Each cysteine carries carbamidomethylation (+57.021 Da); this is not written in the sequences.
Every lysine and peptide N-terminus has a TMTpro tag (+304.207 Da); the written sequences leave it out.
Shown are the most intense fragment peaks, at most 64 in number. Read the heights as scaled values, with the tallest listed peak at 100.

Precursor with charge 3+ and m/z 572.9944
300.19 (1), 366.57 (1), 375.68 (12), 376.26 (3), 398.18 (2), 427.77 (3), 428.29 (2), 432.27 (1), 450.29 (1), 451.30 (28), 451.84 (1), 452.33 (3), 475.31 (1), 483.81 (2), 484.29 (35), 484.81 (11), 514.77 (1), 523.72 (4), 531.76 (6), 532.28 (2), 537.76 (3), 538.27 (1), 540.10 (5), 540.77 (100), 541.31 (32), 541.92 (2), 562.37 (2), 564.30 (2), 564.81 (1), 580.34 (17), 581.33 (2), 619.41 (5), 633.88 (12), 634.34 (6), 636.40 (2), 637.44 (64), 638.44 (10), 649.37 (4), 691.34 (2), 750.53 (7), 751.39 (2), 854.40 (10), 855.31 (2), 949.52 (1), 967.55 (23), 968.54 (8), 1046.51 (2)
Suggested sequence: DVGDYLIGEK (very high)
PTMs: only the fixed ones
Molecular formula: C65[13C]14H127N13[15N]4O24
Monoisotopic mass: 1715.9591 Da
Intensity explained: 78%
Source protein: Neutral metalloproteinase (KY5_0630c, A0A291Q2C1)
Organism: Streptomyces formicae
Ions assigned: y4^2 = 375.68, b5^2 = 427.77, y1 = 451.30, b6^2 = 484.29, b7-18^2 = 531.76, b7^2 = 540.77, y2 = 580.34, y2 iso1 = 581.33, y3-18 = 619.41, b9^2 = 633.88, y3 = 637.44, y3 iso1 = 638.44, y9^2 = 649.37, y4 = 750.53, y4 iso1 = 751.39, b5 = 854.40, b5 iso1 = 855.31, b6 = 967.55, b6 iso1 = 968.54

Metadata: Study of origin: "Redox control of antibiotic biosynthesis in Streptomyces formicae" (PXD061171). The material is from Streptomyces formicae. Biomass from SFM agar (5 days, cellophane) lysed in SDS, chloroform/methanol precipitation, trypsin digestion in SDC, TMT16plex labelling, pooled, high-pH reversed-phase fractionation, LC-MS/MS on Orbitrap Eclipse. Conditions of this sample: material: whole-cell biomass; medium: SFM agar; time: 5 days growth. Protease used: trypsin. For these measurements the instrument was Orbitrap Eclipse and fragmentation was done by CID. Fragment m/z values are accurate only to about 0.5.